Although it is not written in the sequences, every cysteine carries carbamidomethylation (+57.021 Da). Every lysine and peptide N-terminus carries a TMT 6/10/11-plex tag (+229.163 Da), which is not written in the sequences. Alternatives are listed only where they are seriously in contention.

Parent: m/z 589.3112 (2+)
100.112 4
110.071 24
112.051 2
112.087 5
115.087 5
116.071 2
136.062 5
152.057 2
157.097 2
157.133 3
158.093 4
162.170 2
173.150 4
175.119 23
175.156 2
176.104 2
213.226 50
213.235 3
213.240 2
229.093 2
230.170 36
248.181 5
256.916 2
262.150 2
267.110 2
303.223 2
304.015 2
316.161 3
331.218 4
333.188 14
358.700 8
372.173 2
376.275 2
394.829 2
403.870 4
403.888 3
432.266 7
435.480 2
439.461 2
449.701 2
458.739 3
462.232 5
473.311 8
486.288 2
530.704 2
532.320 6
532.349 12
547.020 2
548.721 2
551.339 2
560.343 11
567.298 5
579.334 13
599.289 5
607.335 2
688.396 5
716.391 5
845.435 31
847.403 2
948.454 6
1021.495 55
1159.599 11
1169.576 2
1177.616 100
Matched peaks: y1 +R (175.119), y2 +S (262.150), y3 +A (333.188), y4 +E (462.232), y5 +H (599.289), y7 +TF (847.403), b1 +T (331.218), b2 +T (432.266), b3 +F (579.334), b4 +H (716.391), b4++ (358.700), b5 +E (845.435), b6++ +A (458.739), y1-NH3 (158.093), y3-NH3 (316.161), a1 (303.223), a3 (551.339), a4 (688.396), precursor (1177.616), H immonium (110.071), R-NH3 immonium (112.087), tag ion (230.170)
Likeliest peptide: TTFHEASR
Match confidence: almost certain, 99%
Mods: only the fixed ones | Molecular formula: C48[13C]4H81N14[15N]O16 | Calculated mass: 1176.6090 Da | Precursor error: -1.0 ppm | Intensity explained: 55% | Cleavages seen: 7 of 7 | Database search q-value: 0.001 | Protein match: Endosome/lysosome-associated apoptosis and autophagy regulator 1 (ELAPOR1, Q6UXG2) | Order not shown by the fragments: none

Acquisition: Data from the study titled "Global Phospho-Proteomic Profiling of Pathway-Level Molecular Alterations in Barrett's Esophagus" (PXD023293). The sample was prepared from Homo sapiens. Sample conditions: material: esophageal biopsy; multiplexed: Barrett's esophagus, paired adjacent normal and non-Barrett's control biopsies. Proteins were proteolysed with trypsin. Spectra from Q Exactive HF-X. Fragments with a clear isotope pattern were recalculated as singly charged ions.